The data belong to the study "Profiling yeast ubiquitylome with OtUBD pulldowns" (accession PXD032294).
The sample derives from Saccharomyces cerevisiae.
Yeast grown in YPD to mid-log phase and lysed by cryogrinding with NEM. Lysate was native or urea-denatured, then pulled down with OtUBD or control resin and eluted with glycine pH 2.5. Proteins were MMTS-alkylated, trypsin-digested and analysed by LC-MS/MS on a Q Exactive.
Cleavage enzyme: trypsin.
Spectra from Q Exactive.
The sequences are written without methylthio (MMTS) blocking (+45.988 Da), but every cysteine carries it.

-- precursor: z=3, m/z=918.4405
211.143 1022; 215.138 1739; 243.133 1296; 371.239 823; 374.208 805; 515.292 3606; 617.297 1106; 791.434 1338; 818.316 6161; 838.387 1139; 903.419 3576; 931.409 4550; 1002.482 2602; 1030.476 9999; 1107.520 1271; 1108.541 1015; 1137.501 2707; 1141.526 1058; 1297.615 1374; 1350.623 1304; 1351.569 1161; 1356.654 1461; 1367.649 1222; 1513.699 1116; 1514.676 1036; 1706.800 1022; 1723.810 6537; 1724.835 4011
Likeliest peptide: SRETDDNIVPLYENSNDYIGSPVR
Estimated confidence: good
Mods: none
Molecular formula: C117H181N33O44
Mass error: +2.1 ppm
Cleavages seen: 7 of 23
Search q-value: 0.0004
Protein match: Uncharacterized membrane protein YMR155W (YMR155W, Q03795)
Residues: 217-240
Protein's organism: Saccharomyces cerevisiae
Measured neutral mass: 2752.300 Da
Order not fixed by the main ion series: S1-I8, P10-L11, E13-D17, Y18-I19, G20-S21, P22-R24
Fragment matches: 211.143 is int. PL | 371.239 is y3 | 374.208 is int. PLY | 515.292 is y5 | 791.434 is y7 | 903.419 is a8 | 931.409 is b8 | 1002.482 is a9 | 1030.476 is b9 | 1350.623 is y12 | 1513.699 is y13 | 1706.800 is y15-NH3 | 1723.810 is y15